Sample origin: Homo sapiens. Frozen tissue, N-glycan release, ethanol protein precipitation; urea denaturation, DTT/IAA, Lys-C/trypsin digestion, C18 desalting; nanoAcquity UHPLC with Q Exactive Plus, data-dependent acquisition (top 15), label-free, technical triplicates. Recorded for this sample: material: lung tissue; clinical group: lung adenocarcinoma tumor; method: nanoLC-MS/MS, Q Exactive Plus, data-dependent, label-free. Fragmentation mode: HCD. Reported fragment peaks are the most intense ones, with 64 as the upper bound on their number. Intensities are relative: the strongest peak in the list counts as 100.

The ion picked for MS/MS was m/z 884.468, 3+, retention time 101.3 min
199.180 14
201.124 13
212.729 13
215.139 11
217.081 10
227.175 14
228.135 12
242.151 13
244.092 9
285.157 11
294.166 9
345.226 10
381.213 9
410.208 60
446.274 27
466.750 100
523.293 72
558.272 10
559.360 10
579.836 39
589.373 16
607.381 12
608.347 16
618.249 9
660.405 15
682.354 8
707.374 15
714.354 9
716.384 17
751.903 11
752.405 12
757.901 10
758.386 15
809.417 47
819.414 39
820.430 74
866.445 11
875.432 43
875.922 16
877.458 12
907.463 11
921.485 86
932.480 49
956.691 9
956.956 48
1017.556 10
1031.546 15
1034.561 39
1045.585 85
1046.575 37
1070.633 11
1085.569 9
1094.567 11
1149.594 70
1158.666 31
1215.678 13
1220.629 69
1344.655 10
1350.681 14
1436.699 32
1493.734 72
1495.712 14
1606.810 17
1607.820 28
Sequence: HRPALEDLLLGSEAN[+0.9840]LTC[+57.0215]TLTGLR
How sure: 99%
Modifications: deamidation on N15 and carbamidomethylation on C18; Calculated monoisotopic mass: 2650.3749 Da; Intensity explained: 75%; Order not fixed by the main ion series: H1-R2, P3-D7, S12-E13, G22-R24
What each peak is:
m/z 466.750: b8²⁺
m/z 921.485: y8
m/z 1045.585: b9
m/z 820.430: y7
m/z 1493.734: y14
m/z 523.293: b9²⁺
m/z 1149.594: y10
m/z 1220.629: y11
m/z 410.208: b7²⁺
m/z 932.480: b8
m/z 809.417: b15²⁺
m/z 579.836: b10²⁺
m/z 1034.561: y9
m/z 819.414: b7
m/z 1436.699: y13
m/z 1158.666: b10
m/z 1607.820: y15 isotope
m/z 446.274: y4
m/z 1606.810: y15
m/z 716.384: b13²⁺
m/z 608.347: b11²⁺
m/z 707.374: b13-H2O²⁺
m/z 660.405: y6
m/z 199.180: internal-LL-CO
m/z 227.175: internal-LL
m/z 1215.678: b11
m/z 752.405: b14²⁺ isotope
m/z 215.139: internal-LT
m/z 1094.567: b20-H2O²⁺
m/z 907.463: b17-H2O²⁺
m/z 751.903: b14²⁺
m/z 559.360: y5
m/z 1017.556: y9-NH3
m/z 217.081: internal-SE
m/z 345.226: y3
m/z 294.166: b2